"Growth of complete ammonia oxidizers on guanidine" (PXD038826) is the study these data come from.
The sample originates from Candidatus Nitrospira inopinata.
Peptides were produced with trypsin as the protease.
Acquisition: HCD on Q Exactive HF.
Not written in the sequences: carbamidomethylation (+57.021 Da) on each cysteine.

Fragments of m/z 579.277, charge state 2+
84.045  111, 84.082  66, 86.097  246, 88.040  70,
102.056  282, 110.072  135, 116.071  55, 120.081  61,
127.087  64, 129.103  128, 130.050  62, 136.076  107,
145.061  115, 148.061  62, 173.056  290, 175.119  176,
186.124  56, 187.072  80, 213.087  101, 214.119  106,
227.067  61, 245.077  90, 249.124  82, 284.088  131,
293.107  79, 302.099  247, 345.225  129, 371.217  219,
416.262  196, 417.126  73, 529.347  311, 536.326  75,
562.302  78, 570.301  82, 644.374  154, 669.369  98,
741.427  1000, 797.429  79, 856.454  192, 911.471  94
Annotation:
175.12: y1 +R
345.23: y3 +GL
416.26: y4 +A
529.35: y5 +L
644.37: y6 +D
741.43: y7 +P
371.22: y7^2
856.45: y8 +D
173.06: b2 +DG
302.10: b3 +E
417.13: b4 +D
284.09: b3-H2O
88.04: a1
145.06: a2
187.07: internal GE
213.09: internal DP
227.07: internal ED-H2O
245.08: internal ED
84.05: imm E-H2O
86.10: imm L/I
102.06: imm E
Ranking: {"DGEDPDLAGLR": "high, 99%"}
Mods: none; Formula: C47H76N14O20; Explained intensity: 73%; Backbone bonds with an ion: 8 of 10; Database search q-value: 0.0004; Species: Candidatus Nitrospira; Observed mass: 1156.539 Da